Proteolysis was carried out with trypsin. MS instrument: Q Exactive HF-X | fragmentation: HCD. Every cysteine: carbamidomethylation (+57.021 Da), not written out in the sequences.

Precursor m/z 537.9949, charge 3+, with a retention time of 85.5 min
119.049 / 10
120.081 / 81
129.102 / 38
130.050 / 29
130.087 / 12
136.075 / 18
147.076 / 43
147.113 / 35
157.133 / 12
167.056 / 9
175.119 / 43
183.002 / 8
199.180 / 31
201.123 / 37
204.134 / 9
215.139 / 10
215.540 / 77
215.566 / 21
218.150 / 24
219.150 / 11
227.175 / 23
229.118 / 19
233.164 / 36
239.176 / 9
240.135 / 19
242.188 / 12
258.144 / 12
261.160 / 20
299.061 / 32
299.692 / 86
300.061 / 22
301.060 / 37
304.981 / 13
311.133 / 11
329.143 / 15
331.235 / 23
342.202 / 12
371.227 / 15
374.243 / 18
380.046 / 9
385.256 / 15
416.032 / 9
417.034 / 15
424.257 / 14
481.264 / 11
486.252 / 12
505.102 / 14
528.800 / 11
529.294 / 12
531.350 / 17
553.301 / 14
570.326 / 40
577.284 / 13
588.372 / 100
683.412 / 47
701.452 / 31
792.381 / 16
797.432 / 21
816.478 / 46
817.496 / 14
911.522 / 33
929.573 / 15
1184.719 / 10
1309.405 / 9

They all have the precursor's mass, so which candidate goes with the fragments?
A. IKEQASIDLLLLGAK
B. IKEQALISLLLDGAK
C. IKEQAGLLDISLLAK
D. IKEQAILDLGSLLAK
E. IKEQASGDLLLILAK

Candidate D.

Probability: 0.99
Explained peaks: y1 (147.11) | y2 (218.15) | y3 (331.24) | y5 (531.35) | y6 (588.37) | y7 (701.45) | y8 (816.48) | y9 (929.57) | b2 (242.19) | b3 (371.23) | b5 (570.33) | b6 (683.41) | b6++ (342.20) | b8 (911.52) | y1-H2O (129.10) | y1-NH3 (130.09) | y2-NH3 (201.12) | b5-NH3 (553.30) | internal-LGS-H2O (240.14) | internal-LGS (258.14) | internal-EQA-H2O (311.13) | internal-EQA (329.14)